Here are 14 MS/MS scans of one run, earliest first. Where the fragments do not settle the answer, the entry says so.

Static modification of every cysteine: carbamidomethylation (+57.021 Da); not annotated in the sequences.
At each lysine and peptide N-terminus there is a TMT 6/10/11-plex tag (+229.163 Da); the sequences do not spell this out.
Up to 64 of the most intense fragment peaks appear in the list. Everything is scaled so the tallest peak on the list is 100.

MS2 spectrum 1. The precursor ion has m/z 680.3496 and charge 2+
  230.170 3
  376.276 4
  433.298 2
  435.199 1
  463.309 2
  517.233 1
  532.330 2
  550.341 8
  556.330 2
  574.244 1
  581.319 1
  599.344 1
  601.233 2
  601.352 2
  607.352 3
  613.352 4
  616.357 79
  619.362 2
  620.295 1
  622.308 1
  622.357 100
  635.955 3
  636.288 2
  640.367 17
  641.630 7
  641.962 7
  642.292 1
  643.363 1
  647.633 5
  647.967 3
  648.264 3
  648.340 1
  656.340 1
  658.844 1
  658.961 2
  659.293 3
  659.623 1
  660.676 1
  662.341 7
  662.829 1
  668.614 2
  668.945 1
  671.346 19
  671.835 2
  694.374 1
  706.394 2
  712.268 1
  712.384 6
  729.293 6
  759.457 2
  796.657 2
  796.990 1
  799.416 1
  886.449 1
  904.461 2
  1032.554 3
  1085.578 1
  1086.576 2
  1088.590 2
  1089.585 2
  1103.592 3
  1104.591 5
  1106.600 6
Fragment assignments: intact tag = 230.170 | y1 = 376.276 | y2 = 463.309 | y3-H2O = 532.330 | y3 = 550.341 | parent-H2O 2+ = 671.346 | parent-NH3 2+ = 671.835 | b5-H3PO4 = 712.384 | b6-H3PO4 = 799.416 | b7-H3PO4 = 886.449
Putative peptide: T(ph)GENVSSK, 55%
Precursor neutral mass: 1358.685 Da

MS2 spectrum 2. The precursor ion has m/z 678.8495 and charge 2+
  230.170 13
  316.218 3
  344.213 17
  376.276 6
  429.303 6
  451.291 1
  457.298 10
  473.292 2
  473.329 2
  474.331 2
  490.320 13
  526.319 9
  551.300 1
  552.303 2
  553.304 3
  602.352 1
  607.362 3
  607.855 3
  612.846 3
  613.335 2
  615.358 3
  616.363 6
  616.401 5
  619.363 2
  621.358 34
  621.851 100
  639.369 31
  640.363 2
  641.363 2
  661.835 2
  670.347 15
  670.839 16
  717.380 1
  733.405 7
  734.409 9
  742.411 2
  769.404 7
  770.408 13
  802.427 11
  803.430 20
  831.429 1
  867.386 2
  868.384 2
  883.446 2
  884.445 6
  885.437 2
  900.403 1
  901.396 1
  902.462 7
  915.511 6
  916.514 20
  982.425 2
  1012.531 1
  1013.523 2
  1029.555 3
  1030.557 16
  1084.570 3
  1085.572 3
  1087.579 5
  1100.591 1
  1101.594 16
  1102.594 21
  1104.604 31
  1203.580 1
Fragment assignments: intact tag = 230.170 | a1 = 316.218 | b1 = 344.213 | y1 = 376.276 | a2 = 429.303 | b2 = 457.298 | y2-NH3 = 473.292 | y2 = 490.320 | b3-H3PO4 = 526.319 | y3 = 619.363 | b4-H3PO4 = 640.363 | y4 = 733.405 | b5-H3PO4 = 769.404 | y5-H3PO4 = 802.427 | b5 = 867.386 | b5 M+1 = 868.384 | b6-H3PO4 = 883.446 | y5 = 900.403 | y6-H3PO4 = 915.511
Putative peptide: NIS(ph)NENK, 95%
Mods: phosphorylation on S3
Calculated mass: 1355.6852 Da
Protein's organism: Plasmodium falciparum
Precursor neutral mass: 1355.684 Da

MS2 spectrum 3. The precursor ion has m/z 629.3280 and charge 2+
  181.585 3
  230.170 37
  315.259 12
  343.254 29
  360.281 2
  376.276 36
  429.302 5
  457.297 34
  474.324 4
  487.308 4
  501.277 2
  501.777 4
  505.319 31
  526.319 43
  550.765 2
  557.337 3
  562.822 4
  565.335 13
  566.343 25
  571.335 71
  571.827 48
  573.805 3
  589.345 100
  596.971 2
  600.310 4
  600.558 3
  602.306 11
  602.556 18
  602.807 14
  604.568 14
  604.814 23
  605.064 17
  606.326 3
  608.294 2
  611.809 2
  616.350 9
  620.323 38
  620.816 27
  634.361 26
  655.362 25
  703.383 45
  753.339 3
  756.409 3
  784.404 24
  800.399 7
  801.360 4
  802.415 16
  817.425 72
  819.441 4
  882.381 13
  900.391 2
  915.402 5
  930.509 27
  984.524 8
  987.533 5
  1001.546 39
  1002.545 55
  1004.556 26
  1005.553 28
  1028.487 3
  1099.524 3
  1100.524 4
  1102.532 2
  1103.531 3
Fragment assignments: none made
Putative peptide: unidentified
Precursor neutral mass: 1256.641 Da

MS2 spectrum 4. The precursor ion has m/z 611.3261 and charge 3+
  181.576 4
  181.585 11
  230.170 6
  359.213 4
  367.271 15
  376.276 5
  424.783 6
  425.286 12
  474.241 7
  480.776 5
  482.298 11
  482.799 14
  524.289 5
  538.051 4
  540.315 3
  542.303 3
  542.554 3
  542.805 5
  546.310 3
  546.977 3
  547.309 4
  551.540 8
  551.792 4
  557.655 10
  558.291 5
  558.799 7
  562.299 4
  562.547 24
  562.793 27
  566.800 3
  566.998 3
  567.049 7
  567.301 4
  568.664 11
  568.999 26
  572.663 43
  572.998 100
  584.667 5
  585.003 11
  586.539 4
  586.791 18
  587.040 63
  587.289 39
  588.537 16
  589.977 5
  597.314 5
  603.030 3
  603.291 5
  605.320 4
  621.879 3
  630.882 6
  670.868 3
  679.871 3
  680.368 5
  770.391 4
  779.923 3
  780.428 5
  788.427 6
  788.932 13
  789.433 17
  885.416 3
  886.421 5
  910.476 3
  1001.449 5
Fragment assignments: intact tag = 230.170 | b1 = 359.213 | y1 = 376.276 | b2 = 474.241 | b4 2+ = 480.776 | b5 2+ = 524.289 | b6-H3PO4 2+ = 558.799 | b3 = 603.291 | parent-H2O 3+ = 605.320 | y7-H3PO4 2+ = 630.882 | y7-H2O 2+ = 670.868 | y7 2+ = 679.871 | y7 2+ M+1 = 680.368
Putative peptide: EDEKSS(ph)IEK, 75%; else EDEKS(ph)SIEK, 5%
Precursor neutral mass: 1830.956 Da

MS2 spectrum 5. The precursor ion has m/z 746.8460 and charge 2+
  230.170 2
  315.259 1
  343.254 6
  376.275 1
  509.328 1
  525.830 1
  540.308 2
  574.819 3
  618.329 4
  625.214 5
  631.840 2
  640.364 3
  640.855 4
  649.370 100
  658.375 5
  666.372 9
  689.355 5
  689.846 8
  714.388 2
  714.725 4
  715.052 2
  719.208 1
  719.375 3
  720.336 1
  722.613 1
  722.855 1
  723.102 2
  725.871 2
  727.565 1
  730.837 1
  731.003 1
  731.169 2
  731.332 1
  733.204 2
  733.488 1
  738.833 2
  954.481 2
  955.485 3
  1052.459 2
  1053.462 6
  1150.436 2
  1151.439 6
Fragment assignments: none made
Putative peptide: no reliable match
Precursor neutral mass: 1491.677 Da

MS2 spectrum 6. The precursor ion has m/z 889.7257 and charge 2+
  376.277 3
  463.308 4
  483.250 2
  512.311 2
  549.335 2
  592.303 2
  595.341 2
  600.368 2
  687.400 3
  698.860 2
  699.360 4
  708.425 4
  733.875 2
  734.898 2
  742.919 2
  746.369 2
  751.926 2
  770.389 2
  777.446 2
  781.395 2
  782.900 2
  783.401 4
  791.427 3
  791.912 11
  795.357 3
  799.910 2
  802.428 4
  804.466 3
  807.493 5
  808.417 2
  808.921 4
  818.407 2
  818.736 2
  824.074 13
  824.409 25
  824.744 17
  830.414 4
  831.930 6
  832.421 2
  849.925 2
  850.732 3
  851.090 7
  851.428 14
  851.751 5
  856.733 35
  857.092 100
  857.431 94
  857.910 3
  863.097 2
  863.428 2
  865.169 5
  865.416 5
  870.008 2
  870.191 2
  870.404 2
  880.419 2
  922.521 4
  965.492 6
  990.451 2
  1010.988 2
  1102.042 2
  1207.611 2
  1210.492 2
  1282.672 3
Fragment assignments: none made
Putative peptide: no confident match
Precursor neutral mass: 1777.437 Da

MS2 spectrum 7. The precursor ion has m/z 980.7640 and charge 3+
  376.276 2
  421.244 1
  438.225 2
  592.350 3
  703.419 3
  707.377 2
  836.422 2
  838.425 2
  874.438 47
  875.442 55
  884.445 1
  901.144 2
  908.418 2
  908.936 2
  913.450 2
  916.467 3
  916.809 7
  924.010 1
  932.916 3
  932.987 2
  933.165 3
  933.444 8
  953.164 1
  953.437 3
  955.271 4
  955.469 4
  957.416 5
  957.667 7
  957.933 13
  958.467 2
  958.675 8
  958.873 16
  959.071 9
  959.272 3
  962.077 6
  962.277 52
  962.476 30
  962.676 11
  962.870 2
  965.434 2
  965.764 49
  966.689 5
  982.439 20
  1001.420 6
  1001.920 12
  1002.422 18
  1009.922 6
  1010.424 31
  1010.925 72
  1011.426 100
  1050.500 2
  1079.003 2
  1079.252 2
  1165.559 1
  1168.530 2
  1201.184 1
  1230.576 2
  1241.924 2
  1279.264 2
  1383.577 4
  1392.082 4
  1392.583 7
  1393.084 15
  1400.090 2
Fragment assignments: none made
Putative peptide: unassigned
Precursor neutral mass: 2939.270 Da

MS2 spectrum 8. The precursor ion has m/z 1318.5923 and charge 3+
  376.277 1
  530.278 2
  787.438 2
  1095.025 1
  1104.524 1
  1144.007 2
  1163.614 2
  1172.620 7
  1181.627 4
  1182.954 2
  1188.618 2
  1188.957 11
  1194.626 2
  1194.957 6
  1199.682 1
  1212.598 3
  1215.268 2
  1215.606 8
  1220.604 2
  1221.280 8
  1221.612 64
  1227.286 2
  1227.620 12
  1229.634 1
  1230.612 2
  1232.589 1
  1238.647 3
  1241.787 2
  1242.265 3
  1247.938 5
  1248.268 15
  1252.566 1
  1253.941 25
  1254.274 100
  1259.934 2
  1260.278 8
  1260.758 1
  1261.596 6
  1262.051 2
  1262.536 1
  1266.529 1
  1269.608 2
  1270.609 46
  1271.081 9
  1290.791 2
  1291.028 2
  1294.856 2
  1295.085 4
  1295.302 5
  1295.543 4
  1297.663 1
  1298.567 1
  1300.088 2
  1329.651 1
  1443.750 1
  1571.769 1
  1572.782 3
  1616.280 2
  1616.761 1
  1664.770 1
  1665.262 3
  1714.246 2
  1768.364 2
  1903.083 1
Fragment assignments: none made
Putative peptide: unassigned
Precursor neutral mass: 3952.755 Da

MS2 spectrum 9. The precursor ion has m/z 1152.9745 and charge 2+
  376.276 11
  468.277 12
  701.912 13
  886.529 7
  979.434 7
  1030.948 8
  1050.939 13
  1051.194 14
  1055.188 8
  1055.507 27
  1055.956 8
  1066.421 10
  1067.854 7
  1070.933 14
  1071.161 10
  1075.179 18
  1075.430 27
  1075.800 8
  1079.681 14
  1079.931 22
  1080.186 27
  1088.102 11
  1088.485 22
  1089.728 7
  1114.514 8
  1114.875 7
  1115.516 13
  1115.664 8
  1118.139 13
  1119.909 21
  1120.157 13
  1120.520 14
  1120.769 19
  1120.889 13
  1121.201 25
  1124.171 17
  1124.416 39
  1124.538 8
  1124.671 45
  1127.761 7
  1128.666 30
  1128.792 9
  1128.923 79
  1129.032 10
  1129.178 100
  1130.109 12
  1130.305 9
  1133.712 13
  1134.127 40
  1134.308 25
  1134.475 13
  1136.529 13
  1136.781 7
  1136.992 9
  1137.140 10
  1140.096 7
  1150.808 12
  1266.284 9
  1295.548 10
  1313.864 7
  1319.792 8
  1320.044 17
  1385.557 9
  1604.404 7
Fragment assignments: none made
Putative peptide: none found
Precursor neutral mass: 2303.934 Da

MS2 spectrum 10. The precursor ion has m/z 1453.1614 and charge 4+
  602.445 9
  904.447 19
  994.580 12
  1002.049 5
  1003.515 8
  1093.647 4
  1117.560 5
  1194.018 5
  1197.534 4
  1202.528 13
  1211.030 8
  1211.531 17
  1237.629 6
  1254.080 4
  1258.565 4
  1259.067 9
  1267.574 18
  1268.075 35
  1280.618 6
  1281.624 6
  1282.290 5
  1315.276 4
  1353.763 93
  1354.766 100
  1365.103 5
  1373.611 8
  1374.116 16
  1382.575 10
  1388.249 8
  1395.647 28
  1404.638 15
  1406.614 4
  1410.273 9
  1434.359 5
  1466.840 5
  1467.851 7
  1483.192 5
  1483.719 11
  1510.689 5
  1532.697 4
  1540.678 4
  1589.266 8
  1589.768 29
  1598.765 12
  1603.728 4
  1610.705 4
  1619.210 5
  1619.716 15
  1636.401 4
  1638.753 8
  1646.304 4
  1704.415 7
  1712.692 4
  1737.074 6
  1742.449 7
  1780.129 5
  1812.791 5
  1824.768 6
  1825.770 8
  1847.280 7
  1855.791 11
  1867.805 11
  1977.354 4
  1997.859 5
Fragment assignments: none made
Putative peptide: unidentified
Precursor neutral mass: 5808.616 Da

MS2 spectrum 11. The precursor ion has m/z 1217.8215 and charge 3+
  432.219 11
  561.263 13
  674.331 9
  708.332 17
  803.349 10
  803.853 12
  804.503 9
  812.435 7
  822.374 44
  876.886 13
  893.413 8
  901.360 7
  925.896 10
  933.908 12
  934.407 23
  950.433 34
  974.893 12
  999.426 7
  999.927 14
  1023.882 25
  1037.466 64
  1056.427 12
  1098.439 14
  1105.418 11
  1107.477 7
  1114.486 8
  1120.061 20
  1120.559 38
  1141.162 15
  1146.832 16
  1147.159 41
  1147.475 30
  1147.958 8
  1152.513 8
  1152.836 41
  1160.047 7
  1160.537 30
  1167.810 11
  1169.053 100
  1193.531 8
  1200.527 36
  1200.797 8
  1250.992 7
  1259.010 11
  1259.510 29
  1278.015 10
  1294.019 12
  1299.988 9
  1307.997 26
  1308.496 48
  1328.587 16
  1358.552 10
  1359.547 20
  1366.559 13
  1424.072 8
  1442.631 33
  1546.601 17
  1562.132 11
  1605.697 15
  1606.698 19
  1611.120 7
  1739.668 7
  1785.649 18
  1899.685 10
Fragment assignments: none made
Putative peptide: none found
Precursor neutral mass: 3650.443 Da

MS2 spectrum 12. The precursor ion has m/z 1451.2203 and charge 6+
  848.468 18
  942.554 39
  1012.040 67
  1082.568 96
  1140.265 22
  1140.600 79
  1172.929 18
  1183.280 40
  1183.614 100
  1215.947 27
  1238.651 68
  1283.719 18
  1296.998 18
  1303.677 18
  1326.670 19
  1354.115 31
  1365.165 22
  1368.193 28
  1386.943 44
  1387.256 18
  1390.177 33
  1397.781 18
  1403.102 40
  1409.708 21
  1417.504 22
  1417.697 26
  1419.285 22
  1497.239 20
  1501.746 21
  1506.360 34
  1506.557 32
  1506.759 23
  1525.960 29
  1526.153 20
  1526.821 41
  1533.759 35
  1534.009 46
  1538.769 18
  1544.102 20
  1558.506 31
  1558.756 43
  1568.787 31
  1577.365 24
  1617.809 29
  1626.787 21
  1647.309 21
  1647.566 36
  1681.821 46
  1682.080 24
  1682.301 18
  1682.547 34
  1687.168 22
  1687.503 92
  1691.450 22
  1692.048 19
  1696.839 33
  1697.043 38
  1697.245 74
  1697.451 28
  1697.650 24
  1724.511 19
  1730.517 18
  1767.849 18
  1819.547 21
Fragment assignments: none made
Putative peptide: none found
Precursor neutral mass: 8701.278 Da

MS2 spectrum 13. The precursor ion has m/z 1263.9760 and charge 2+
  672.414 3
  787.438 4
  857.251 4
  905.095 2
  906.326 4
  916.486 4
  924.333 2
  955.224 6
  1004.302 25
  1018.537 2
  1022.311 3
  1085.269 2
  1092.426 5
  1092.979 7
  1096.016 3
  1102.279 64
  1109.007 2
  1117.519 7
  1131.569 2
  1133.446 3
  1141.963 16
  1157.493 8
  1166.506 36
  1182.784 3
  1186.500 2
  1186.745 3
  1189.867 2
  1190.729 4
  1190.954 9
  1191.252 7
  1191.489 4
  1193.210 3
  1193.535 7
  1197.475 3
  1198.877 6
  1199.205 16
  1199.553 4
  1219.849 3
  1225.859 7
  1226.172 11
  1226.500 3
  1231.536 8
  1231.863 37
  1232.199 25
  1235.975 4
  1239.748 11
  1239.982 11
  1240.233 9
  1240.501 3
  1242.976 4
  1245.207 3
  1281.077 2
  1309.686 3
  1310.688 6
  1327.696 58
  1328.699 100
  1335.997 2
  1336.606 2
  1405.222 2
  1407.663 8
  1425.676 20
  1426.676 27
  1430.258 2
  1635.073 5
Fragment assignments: none made
Putative peptide: no reliable match
Precursor neutral mass: 2525.937 Da

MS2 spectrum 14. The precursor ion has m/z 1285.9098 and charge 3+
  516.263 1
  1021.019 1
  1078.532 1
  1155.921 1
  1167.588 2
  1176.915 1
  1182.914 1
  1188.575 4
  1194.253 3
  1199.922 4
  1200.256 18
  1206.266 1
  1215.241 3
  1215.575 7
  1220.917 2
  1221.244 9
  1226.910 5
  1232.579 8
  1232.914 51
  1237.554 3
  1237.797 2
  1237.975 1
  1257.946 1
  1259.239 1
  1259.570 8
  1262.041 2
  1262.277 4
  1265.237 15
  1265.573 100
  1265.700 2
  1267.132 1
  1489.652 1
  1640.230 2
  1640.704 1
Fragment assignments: none made
Putative peptide: none found
Precursor neutral mass: 3854.708 Da

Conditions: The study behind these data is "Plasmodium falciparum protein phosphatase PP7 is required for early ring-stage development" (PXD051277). The sample originates from Plasmodium falciparum 3D7. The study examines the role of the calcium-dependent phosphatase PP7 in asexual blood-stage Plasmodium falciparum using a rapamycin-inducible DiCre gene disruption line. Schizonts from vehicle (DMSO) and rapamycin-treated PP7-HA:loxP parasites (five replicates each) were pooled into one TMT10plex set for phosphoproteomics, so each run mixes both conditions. Recorded for this sample: strain: 3D7 DiCre PP7-HA:loxP; material: schizonts (saponin-lysed parasite pellet); medium: RPMI 1640 with Albumax II in human erythrocytes; extract: SMOAC phosphopeptide enrichment, basic reversed-phase fractionation; tmt channels: vehicle (DMSO) vs rapamycin-induced PP7 disruption, 5 each; fraction: fraction 4. The digest was prepared with trypsin. The spectra come from Orbitrap Eclipse, and fragmentation was by CID.